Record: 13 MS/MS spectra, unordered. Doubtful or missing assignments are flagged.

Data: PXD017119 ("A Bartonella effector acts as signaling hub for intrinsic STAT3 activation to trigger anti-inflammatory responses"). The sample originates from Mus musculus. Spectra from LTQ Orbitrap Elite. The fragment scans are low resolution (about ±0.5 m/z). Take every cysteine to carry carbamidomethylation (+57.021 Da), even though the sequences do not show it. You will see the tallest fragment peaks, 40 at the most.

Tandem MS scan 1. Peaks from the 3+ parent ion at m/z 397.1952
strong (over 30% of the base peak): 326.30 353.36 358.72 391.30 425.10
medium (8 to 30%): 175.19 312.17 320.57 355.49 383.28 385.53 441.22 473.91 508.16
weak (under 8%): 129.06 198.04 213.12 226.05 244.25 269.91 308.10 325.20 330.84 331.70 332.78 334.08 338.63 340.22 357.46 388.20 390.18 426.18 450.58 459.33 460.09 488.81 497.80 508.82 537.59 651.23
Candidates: unknown

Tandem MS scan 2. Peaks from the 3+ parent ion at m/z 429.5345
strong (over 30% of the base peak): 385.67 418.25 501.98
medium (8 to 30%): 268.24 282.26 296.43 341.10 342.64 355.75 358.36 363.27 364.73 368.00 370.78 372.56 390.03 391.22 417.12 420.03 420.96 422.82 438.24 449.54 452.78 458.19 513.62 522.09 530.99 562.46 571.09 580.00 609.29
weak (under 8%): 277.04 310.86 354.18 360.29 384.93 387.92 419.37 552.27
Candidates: {"KRPS[Phospho]EGNYQK": "near certain"}
Mods: phosphorylation on S4 | Theoretical neutral mass: 1285.5816 Da | From protein: F-box/WD repeat-containing protein 11 (Fbxw11, Q5SRY7)
Assignments: 438.24 (y3); 501.98 (y8++); 552.27 (y4); 580.00 (y9++); 609.29 (y5)

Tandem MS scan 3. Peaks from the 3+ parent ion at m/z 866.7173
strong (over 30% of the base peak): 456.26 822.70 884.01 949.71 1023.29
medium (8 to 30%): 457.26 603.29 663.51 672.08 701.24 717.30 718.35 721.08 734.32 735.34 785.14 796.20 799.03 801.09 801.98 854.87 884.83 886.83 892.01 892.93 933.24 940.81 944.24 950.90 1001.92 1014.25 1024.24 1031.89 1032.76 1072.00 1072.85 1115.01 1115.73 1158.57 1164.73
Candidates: no peptide assigned

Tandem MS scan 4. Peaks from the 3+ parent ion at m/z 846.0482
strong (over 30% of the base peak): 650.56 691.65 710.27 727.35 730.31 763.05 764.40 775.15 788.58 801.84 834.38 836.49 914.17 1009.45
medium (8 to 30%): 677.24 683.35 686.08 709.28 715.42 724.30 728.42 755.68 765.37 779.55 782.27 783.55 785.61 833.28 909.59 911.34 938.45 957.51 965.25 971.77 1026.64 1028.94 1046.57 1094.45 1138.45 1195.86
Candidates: unknown

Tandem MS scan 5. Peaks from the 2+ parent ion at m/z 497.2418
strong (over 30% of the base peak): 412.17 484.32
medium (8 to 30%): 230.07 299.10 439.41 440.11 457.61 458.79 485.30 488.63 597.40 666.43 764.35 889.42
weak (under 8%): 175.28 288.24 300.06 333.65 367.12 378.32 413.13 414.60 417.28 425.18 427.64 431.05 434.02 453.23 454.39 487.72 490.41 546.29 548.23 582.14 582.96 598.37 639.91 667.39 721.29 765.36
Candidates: {"LVSPS[Phospho]PTGR": "long shot", "EVAPQT[Phospho]LR": "long shot", "LVSPSPT[Phospho]GR": "long shot", "LVS[Phospho]PSPTGR": "long shot"}
Assignments under the best match: 175.28 (y1); 299.10 (y5++ or y6-H3PO4++); 412.17 (y4-H2O); 546.29 (b5-H2O); 597.40 (y5); 598.37 (y5 13C); 721.29 (b8-H3PO4); 764.35 (y7-NH3); 765.36 (y7-NH3 13C)

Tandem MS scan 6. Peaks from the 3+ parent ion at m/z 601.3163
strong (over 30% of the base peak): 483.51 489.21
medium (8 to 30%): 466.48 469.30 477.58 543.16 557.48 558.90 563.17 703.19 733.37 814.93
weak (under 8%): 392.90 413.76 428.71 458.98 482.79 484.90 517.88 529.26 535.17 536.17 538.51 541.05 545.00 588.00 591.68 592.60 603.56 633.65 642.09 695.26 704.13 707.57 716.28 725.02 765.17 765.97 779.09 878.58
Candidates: {"LS[Phospho]TSLSRKLLLPS[Phospho]AR": "long shot", "LSTS[Phospho]LSRKLLLPS[Phospho]AR": "long shot", "LST[Phospho]SLSRKLLLPS[Phospho]AR": "long shot", "LSTSLS[Phospho]RKLLLPS[Phospho]AR": "long shot"}
The fragments leave the site open.
Assignments under the best match: 469.30 (b4); 477.58 (b8++); 484.90 (b9-H3PO4++); 489.21 (y8++); 779.09 (b13++)

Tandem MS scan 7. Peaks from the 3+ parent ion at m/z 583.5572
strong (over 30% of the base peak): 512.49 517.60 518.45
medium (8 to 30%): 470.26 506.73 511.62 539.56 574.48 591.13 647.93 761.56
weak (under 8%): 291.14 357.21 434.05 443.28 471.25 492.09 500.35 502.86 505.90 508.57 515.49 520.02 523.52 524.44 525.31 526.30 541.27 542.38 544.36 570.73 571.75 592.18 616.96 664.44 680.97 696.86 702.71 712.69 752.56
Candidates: none found

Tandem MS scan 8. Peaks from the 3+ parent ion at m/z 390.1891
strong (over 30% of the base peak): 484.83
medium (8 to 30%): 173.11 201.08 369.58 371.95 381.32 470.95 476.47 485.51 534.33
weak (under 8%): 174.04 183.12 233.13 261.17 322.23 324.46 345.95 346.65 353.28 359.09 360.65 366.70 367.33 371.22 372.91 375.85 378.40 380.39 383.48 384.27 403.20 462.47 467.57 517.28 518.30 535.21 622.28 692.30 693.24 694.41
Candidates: not identified

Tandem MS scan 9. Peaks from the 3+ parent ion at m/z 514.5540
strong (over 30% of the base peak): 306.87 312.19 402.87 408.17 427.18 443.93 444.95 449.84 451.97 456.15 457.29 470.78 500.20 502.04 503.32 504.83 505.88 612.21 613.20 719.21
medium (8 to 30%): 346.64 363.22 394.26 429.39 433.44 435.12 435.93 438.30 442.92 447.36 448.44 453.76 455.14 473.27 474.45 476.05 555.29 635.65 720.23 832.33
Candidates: {"NTRDS[Phospho]YLGQDHR": "toss-up", "NT[Phospho]RDSYLGQDHR": "toss-up"}
The fragments leave the site open.
From protein: Transient receptor potential cation channel subfamily M member 4 (Trpm4, Q7TN37)
Assignments under the best match: 306.87 (y5++); 312.19 (y2); 363.22 (y6++); 427.18 (y3); 442.92 (y10+++); 444.95 (y7++); 555.29 (y4); 612.21 (y5); 613.20 (y5 13C); 635.65 (b11-H3PO4++); 832.33 (b7-H3PO4)

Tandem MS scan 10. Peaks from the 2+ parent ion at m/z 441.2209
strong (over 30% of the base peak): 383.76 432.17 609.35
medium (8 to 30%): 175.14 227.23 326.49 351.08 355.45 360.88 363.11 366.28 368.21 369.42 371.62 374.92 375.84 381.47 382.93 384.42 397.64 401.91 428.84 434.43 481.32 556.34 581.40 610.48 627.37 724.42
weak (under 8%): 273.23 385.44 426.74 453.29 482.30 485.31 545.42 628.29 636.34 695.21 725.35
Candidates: {"RAAS[Phospho]IQR": "very likely"}
Mods: phosphorylation on S4 | Theoretical neutral mass: 880.4280 Da
Assignments: 175.14 (y1); 368.21 (b4-H3PO4); 432.17 (precursor-H2O++); 481.32 (b5-H3PO4); 482.30 (b5-H3PO4 13C); 485.31 (y4-H3PO4); 556.34 (y5-H3PO4); 609.35 (b6-H3PO4); 610.48 (b6-H3PO4 13C); 627.37 (y6-H3PO4); 628.29 (y6-H3PO4 13C); 636.34 (y5-H2O)

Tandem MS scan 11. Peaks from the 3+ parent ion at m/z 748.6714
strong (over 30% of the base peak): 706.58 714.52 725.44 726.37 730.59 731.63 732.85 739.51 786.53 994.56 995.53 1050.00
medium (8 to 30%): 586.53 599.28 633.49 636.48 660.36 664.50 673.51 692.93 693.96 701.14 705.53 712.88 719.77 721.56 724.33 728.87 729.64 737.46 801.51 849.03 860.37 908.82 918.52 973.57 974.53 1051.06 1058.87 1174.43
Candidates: no reliable match

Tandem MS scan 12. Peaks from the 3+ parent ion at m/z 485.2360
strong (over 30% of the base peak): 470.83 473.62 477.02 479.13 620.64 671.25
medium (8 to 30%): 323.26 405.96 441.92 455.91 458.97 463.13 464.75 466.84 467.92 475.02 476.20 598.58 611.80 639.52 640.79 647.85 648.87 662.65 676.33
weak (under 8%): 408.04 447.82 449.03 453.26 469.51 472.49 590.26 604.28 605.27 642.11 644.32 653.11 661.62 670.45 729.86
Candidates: unknown

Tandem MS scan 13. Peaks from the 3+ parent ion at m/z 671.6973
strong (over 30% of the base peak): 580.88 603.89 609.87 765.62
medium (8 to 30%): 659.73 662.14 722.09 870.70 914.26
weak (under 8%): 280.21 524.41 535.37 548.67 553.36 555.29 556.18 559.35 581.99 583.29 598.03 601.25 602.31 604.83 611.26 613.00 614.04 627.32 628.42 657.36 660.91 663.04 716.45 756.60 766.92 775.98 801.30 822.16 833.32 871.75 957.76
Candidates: {"VSSPLSPLS[Phospho]PGIKSPTIPR": "toss-up", "VSSPLSPLSPGIKS[Phospho]PTIPR": "long shot", "VSSPLS[Phospho]PLSPGIKSPTIPR": "long shot"}
The fragments leave the site open.
From protein: CTTNBP2 N-terminal-like protein (Cttnbp2nl, Q99LJ0)
Assignments under the best match: 524.41 (y10-H2O++); 580.88 (y16+++); 583.29 (y5); 603.89 (y17-H2O+++); 609.87 (y17+++); 722.09 (y13++); 765.62 (y14++); 870.70 (y16++); 914.26 (y17++); 957.76 (y18++)